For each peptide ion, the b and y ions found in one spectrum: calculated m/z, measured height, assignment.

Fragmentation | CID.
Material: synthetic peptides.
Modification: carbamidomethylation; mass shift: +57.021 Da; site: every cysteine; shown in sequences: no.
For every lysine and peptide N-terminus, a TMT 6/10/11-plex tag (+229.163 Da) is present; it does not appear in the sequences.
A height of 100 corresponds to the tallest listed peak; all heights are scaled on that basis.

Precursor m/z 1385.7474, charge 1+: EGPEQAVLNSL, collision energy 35
* 416.234/2.0 <b2>
* 513.287/2.0 <b3>
* 642.330/22.0 <b4>
* 770.388/41.0 <b5>
* 841.425/72.0 <b6>
* 940.494/100.0 <b7>
* 970.520/2.0 <y9>
* 1027.542/8.0 <y10>
* 1053.578/74.0 <b8>
* 1167.621/72.0 <b9>
* 1254.653/36.0 <b10>

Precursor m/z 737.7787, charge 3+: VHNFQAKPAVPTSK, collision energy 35
* 329.239/8.0 <b1>
* 331.208/1.0 <y4 2+>
* 376.276/7.0 <y1>
* 416.260/9.0 <y6 2+>
* 463.308/5.0 <y2>
* 464.787/2.0 <y7 2+>
* 466.298/4.0 <b2>
* 564.355/4.0 <y3>
* 580.340/5.0 <b3>
* 642.385/100.0 <b7 2+>
* 643.416/22.0 <y8 2+>
* 661.408/79.0 <y4>
* 678.934/10.0 <y9 2+>
* 690.911/8.0 <b8 2+>
* 726.430/28.0 <b9 2+>
* 727.409/6.0 <b4>
* 742.964/1.0 <y10 2+>
* 760.477/11.0 <y5>
* 775.964/66.0 <b10 2+>
* 816.498/11.0 <y11 2+>
* 824.490/1.0 <b11 2+>
* 831.514/4.0 <y6>
* 855.467/6.0 <b5>
* 873.519/14.0 <y12 2+>
* 875.014/3.0 <b12 2+>
* 918.530/2.0 <b13 2+>
* 926.505/6.0 <b6>
* 928.567/50.0 <y7>
* 942.049/32.0 <y13 2+>
* 1283.762/3.0 <b7>
* 1285.824/1.0 <y8>
* 1550.921/1.0 <b10>

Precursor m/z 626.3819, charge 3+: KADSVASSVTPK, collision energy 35
* 237.168/4.0 <y2 2+>
* 287.692/3.0 <y3 2+>
* 294.218/2.0 <b1 2+>
* 329.736/4.0 <b2 2+>
* 376.276/38.0 <y1>
* 380.742/1.0 <y5 2+>
* 387.250/57.0 <b3 2+>
* 424.258/1.0 <y6 2+>
* 430.766/14.0 <b4 2+>
* 459.777/1.0 <y7 2+>
* 473.328/100.0 <y2>
* 480.300/34.0 <b5 2+>
* 509.311/2.0 <y8 2+>
* 515.818/51.0 <b6 2+>
* 552.827/2.0 <y9 2+>
* 559.335/26.0 <b7 2+>
* 574.376/58.0 <y3>
* 587.428/4.0 <b1>
* 602.851/58.0 <b8 2+>
* 610.340/8.0 <y10 2+>
* 645.859/3.0 <y11 2+>
* 652.385/50.0 <b9 2+>
* 658.465/2.0 <b2>
* 673.445/17.0 <y4>
* 702.909/91.0 <b10 2+>
* 751.435/6.0 <b11 2+>
* 760.477/23.0 <y5>
* 773.492/6.0 <b3>
* 847.509/19.0 <y6>
* 860.524/57.0 <b4>
* 918.546/9.0 <y7>
* 959.593/4.0 <b5>
* 1017.614/1.0 <y8>
* 1030.630/5.0 <b6>
* 1104.646/12.0 <y9>
* 1117.662/2.0 <b7>
* 1204.694/2.0 <b8>
* 1303.762/2.0 <b9>
* 1404.810/2.0 <b10>

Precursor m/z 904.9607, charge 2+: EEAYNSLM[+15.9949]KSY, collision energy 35
* 488.255/66.7 <b2>
* 559.292/33.3 <b3>
* 722.356/33.3 <b4>
* 770.908/66.7 <b9 2+>
* 814.424/100.0 <b10 2+>
* 836.399/33.3 <b5>

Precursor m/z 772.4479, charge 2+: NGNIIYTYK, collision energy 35
* 344.213/17.0 <b1>
* 376.276/33.0 <y1>
* 401.235/15.0 <b2>
* 402.229/1.0 <y4 2+>
* 515.278/54.0 <b3>
* 539.339/52.0 <y2>
* 600.845/37.0 <y8 2+>
* 628.362/74.0 <b4>
* 640.387/52.0 <y3>
* 741.446/76.0 <b5>
* 803.450/100.0 <y4>
* 904.509/36.0 <b6>
* 916.534/86.0 <y5>
* 1005.557/21.0 <b7>
* 1029.618/24.0 <y6>
* 1143.661/13.0 <y7>
* 1168.620/12.0 <b8>
* 1200.683/17.0 <y8>

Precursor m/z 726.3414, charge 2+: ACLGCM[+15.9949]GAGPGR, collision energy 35
* 232.140/2.0 <y2>
* 301.207/89.8 <b1>
* 329.193/25.5 <y3>
* 331.158/3.1 <y7 2+>
* 386.215/57.1 <y4>
* 411.173/1.0 <y8 2+>
* 439.684/3.1 <y9 2+>
* 457.252/19.4 <y5>
* 461.238/89.8 <b2>
* 496.226/4.1 <y10 2+>
* 514.273/54.1 <y6>
* 576.241/37.7 <y11 2+>
* 791.374/56.1 <b5>
* 821.339/21.4 <y8>
* 878.361/96.9 <y9>
* 938.410/30.6 <b6>
* 991.445/42.8 <y10>
* 995.431/24.5 <b7>
* 1066.468/100.0 <b8>
* 1123.490/70.4 <b9>
* 1151.475/89.8 <y11>
* 1220.542/3.1 <b10>
* 1277.564/24.5 <b11>

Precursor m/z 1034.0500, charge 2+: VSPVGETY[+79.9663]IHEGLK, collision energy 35
* 329.239/17.0 <b1>
* 376.276/61.0 <y1>
* 416.271/45.0 <b2>
* 489.360/10.0 <y2>
* 513.323/6.0 <b3>
* 546.381/46.0 <y3>
* 584.802/6.0 <y7 2+>
* 612.392/22.0 <b4>
* 635.326/12.0 <y8 2+>
* 669.413/9.0 <b5>
* 675.424/43.0 <y4>
* 696.842/6.0 <b10 2+>
* 699.847/1.0 <y9 2+>
* 728.358/2.0 <y10 2+>
* 761.363/1.0 <b11 2+>
* 777.892/13.0 <y11 2+>
* 798.456/34.0 <b6>
* 812.483/47.0 <y5>
* 826.418/100.0 <y12 2+>
* 846.416/6.0 <b13 2+>
* 869.934/34.0 <y13 2+>
* 899.504/13.0 <b7>
* 925.567/34.0 <y6>
* 1142.533/18.0 <b8>
* 1255.617/20.0 <b9>
* 1269.644/53.0 <y8>
* 1392.676/13.0 <b10>
* 1455.708/26.0 <y10>
* 1521.719/33.0 <b11>
* 1554.777/19.0 <y11>
* 1578.740/5.0 <b12>
* 1651.829/32.0 <y12>
* 1691.824/28.0 <b13>
* 1738.861/16.0 <y13>

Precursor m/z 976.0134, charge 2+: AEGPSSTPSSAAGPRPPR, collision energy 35
* 301.207/3.0 <b1>
* 369.224/9.0 <y3>
* 430.250/15.0 <b2>
* 487.271/5.0 <b3>
* 546.799/2.0 <y11 2+>
* 584.324/1.0 <b4>
* 622.378/2.0 <y5>
* 640.839/1.0 <y13 2+>
* 671.356/4.0 <b5>
* 679.400/3.0 <y6>
* 732.881/7.0 <y15 2+>
* 750.437/2.0 <y7>
* 758.388/5.0 <b6>
* 761.392/100.0 <y16 2+>
* 791.905/8.0 <b15 2+>
* 821.474/2.0 <y8>
* 825.913/3.0 <y17 2+>
* 840.431/2.0 <b16 2+>
* 859.436/10.0 <b7>
* 888.958/10.0 <b17 2+>
* 908.506/3.0 <y9>
* 1043.521/2.0 <b9>
* 1092.591/9.0 <y11>
* 1130.553/2.0 <b10>
* 1193.639/3.0 <y12>
* 1201.590/4.0 <b11>
* 1272.627/5.0 <b12>
* 1280.671/1.0 <y13>
* 1329.648/2.0 <b13>
* 1464.755/2.0 <y15>
* 1521.777/6.0 <y16>
* 1582.802/12.0 <b15>
* 1776.908/3.0 <b17>

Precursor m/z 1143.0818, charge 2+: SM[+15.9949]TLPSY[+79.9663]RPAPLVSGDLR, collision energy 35
* 403.230/1.0 <y3>
* 460.251/4.0 <y4>
* 464.238/4.0 <b2>
* 547.283/13.0 <y5>
* 565.285/12.0 <b3>
* 646.352/5.0 <y6>
* 678.369/39.0 <b4>
* 679.823/6.0 <b9 2+>
* 715.341/1.0 <b10 2+>
* 755.874/3.0 <y13 2+>
* 759.436/3.0 <y7>
* 775.422/2.0 <b5>
* 804.401/3.0 <y14 2+>
* 820.409/2.0 <b12 2+>
* 856.489/39.0 <y8>
* 860.943/6.0 <y15 2+>
* 862.454/4.0 <b6>
* 869.944/2.0 <b13 2+>
* 911.467/5.0 <y16 2+>
* 913.460/4.0 <b14 2+>
* 927.526/20.0 <y9>
* 941.970/3.0 <b15 2+>
* 984.984/13.0 <y17 2+>
* 999.484/12.0 <b16 2+>
* 1024.579/47.0 <y10>
* 1056.026/20.0 <b17 2+>
* 1105.484/7.0 <b7>
* 1180.680/9.0 <y11>
* 1261.585/17.0 <b8>
* 1423.709/5.0 <y12>
* 1429.675/17.0 <b10>
* 1510.741/20.0 <y13>
* 1526.728/1.0 <b11>
* 1607.794/70.0 <y14>
* 1639.812/4.0 <b12>
* 1720.878/9.0 <y15>
* 1738.880/10.0 <b13>
* 1821.926/4.0 <y16>
* 1882.934/4.0 <b15>
* 1968.961/2.0 <y17>
* 1997.960/100.0 <b16>

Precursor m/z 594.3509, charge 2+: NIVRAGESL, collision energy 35
* 219.134/7.0 <y2>
* 316.672/4.0 <y6 2+>
* 344.213/19.0 <b1>
* 348.177/2.0 <y3>
* 356.737/23.0 <b4 2+>
* 366.206/1.0 <y7 2+>
* 392.256/3.0 <b5 2+>
* 420.766/9.0 <b6 2+>
* 457.297/24.0 <b2>
* 476.235/3.0 <y5>
* 485.288/100.0 <b7 2+>
* 528.804/33.0 <b8 2+>
* 556.366/27.0 <b3>
* 632.336/8.0 <y6>
* 712.467/4.0 <b4>
* 731.405/22.0 <y7>
* 840.525/1.0 <b6>
* 844.489/19.0 <y8>
* 969.568/5.0 <b7>
* 1056.600/1.0 <b8>